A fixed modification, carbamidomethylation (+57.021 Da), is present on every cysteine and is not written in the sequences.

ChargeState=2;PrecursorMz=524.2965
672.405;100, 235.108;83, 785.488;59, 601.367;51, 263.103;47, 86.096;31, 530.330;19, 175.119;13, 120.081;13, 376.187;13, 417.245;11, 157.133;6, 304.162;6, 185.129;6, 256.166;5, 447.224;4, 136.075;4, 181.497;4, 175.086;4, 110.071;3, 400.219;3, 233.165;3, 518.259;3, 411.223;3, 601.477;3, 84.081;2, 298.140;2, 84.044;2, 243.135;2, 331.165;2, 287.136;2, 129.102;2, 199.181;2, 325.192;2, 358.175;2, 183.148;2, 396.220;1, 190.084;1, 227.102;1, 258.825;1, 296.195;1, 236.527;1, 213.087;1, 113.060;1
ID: DFLAALLER
Match confidence: 99%
PTMs: none; Theoretical neutral mass: 1046.5760 Da; Intensity explained: 91%; Bonds covered: 7 of 8; Protein's organism: Toxoplasma gondii; Residues whose order the peaks leave open: D1-F2
Fragment annotation: 672.41 -> y6, 235.11 -> a2, 785.49 -> y7, 601.37 -> y5, 263.10 -> b2, 86.10 -> Imm-L/I, 530.33 -> y4, 175.12 -> y1, 120.08 -> Imm-F, 376.19 -> b3, 417.25 -> y3, 157.13 -> internal-LA-CO, 304.16 -> y2, 185.13 -> internal-LA, 256.17 -> internal-LAA, 447.22 -> b4, 400.22 -> y3-NH3, 518.26 -> b5, 84.04 -> Imm-E-H2O, 243.14 -> internal-LE, 287.14 -> y2-NH3, 358.18 -> b3-H2O

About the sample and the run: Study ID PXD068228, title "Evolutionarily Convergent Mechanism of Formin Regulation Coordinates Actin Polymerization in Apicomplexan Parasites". Derived from Toxoplasma gondii ME49. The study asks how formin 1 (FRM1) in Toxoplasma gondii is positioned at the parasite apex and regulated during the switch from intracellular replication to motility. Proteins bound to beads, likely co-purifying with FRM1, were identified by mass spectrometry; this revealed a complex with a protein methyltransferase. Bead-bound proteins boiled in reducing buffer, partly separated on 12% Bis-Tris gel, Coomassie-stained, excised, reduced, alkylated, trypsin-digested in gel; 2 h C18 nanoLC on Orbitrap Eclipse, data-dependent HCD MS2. Recorded for this sample: strain: ME49; extract: in-gel tryptic digest. The peptides result from digestion with trypsin. Mass spectrometer: Orbitrap Eclipse.